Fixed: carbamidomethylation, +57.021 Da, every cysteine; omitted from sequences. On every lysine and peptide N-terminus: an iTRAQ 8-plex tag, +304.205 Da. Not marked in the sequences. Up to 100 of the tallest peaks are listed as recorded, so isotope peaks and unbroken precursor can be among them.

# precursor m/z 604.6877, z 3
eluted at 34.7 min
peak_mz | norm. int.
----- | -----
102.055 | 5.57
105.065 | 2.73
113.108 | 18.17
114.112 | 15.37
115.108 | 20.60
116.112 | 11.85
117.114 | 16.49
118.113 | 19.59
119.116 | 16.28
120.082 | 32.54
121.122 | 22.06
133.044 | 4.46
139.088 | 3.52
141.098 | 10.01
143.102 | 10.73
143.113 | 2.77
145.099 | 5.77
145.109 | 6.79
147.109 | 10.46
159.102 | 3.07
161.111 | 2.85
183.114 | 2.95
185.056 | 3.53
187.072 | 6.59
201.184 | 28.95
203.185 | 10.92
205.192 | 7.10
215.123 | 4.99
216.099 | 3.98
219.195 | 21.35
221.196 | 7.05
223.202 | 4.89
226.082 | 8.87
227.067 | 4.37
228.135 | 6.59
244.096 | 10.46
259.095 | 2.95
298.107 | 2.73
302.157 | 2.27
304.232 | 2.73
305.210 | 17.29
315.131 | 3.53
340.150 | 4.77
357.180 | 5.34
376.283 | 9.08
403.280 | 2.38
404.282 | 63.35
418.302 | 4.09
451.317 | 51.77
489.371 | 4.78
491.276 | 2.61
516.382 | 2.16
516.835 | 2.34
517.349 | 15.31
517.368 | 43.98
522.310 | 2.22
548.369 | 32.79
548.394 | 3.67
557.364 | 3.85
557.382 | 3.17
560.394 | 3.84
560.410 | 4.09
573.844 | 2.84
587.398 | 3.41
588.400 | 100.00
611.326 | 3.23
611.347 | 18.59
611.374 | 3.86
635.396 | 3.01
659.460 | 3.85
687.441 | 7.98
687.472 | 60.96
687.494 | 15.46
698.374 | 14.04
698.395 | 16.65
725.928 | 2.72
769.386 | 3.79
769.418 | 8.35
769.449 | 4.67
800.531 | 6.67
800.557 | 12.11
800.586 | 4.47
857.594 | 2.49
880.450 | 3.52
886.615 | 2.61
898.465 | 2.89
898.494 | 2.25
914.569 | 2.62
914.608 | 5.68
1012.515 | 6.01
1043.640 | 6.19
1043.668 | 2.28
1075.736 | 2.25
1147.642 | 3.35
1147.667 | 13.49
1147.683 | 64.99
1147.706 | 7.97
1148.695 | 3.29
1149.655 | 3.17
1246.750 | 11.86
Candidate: VLAVLNEASCK (confidence 0.99)
PTMs: only the fixed ones | Formula: C65[13C]14H138N20[15N]2O23S | Backbone bonds with an ion: 10 of 10 | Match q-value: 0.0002 | Order not shown by the fragments: none
Annotation: 102.055 = immonium E; 113.108 = reporter ion; 114.112 = reporter ion; 115.108 = reporter ion; 116.112 = reporter ion; 117.114 = reporter ion; 118.113 = reporter ion; 119.116 = reporter ion; 121.122 = reporter ion; 133.044 = immonium C(cam); 228.135 = LN internal; 315.131 = NEA internal; 357.180 = LNE internal; 376.283 = a(1); 404.282 = b(1); 451.317 = y(1); 489.371 = a(2); 517.368 = b(2); 560.410 = a(3); 588.400 = b(3); 611.347 = y(2); 687.472 = b(4); 698.374 = y(3); 769.418 = y(4); 800.557 = b(5); 880.450 = y(5)-H2O; 898.465 = y(5); 914.608 = b(6); 1012.515 = y(6); 1043.640 = b(7)

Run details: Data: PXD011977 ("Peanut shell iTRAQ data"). Organism(s): Arachis hypogaea. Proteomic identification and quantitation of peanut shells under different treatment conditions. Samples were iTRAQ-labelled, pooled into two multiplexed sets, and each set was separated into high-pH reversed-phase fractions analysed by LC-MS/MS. Experimental condition: run type: fraction series; material: shell; extract: high-pH reversed-phase peptide fraction; itraq channels: mixed treatment conditions. The proteins had been digested by trypsin. Instrument | TripleTOF 5600.